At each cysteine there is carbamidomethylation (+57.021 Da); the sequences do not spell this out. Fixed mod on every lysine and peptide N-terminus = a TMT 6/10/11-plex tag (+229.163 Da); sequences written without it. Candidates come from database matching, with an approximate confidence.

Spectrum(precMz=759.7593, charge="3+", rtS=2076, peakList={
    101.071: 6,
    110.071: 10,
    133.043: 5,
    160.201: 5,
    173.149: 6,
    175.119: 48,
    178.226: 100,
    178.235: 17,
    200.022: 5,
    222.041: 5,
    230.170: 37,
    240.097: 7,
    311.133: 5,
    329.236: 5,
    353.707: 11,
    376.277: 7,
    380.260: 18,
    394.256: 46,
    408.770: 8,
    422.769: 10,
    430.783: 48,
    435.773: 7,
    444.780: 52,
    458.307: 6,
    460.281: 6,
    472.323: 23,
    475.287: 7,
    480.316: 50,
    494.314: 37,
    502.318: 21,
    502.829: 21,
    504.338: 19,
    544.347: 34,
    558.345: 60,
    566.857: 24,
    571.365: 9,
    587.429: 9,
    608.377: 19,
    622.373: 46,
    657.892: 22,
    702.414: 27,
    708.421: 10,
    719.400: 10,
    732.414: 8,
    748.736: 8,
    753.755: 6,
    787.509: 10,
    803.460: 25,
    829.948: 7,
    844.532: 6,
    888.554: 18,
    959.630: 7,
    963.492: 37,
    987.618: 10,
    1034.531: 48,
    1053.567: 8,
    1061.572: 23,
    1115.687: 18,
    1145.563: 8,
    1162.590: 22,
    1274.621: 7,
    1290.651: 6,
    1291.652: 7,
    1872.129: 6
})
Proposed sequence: KAETVQQACTTELALR
How sure: very strong, 99%
Could also be: none close
Molecular formula: C91[13C]8H171N25[15N]2O31S
Mass error: -0.1 ppm
Bond coverage: 11 of 15
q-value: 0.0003
Protein match: DNA fragmentation factor subunit alpha (Dffa, A0ABK0LL66)
Position in protein: 281-296
Observed mass: 2276.256 Da
Peak assignments:
101.071 → imm. Q
133.043 → imm. C(cam)
175.119 → y1
230.170 → intact tag
394.256 → b3 2+
435.773 → b4-H2O 2+
444.780 → b4 2+
472.323 → y4
494.314 → b5 2+
558.345 → b6 2+
587.429 → b1
622.373 → b7 2+
657.892 → b8 2+
702.414 → y6
753.755 → prec-H2O 3+
787.509 → b3
803.460 → y7
829.948 → b11-H2O 2+
888.554 → b4
959.630 → a5
963.492 → y8
987.618 → b5
1034.531 → y9
1115.687 → b6
1145.563 → y10-NH3
1162.590 → y10
1290.651 → y11
1291.652 → y11 isotope

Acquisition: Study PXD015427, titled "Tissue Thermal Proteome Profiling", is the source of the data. The sample material stems from Rattus norvegicus. Digestion was done with trypsin. Note that the data were acquired on Q Exactive with HCD fragmentation.